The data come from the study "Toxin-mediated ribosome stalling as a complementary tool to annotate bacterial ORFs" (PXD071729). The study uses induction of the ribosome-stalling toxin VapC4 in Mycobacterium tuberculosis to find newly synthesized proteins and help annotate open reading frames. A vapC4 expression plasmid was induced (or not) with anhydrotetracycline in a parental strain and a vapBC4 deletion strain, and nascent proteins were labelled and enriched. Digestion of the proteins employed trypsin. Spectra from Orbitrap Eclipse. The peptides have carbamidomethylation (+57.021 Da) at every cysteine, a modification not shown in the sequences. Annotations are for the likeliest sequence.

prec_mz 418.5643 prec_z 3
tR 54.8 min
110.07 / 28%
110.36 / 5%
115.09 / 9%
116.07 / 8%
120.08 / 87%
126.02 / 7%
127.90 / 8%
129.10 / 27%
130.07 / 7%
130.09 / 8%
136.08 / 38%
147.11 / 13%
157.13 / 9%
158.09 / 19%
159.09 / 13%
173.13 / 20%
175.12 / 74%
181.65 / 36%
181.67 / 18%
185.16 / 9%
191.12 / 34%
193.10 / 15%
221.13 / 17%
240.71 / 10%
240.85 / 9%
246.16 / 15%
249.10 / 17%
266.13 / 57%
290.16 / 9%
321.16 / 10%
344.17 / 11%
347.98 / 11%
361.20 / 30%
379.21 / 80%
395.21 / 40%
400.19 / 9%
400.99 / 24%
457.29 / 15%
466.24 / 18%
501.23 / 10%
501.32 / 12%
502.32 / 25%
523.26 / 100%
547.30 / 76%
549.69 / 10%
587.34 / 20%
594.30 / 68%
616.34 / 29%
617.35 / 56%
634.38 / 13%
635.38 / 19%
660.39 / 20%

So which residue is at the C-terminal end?
That is arginine (R).

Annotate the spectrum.
175.12 y1 +R | 395.21 y3 +GY | 466.24 y4 +A | 523.26 y5 +G | 594.30 y6 +A | 266.13 b2 +HQ | 379.21 b3 +I | 547.30 b5 +PA | 660.39 b6 +L | 158.09 y1-NH3 | 321.16 y2-NH3 | 249.10 b2-NH3 | 361.20 b3-H2O | 110.07 Imm-H | 136.08 Imm-Y

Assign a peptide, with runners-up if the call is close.
* HQIPALAGAGYR, 0.99

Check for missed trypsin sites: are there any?
No missed sites.

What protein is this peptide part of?
Epoxide hydrolase B (ephB, I6YC03), residues 45 to 56.

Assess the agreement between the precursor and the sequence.
+2.7 ppm, based on a calculated m/z of 418.5632.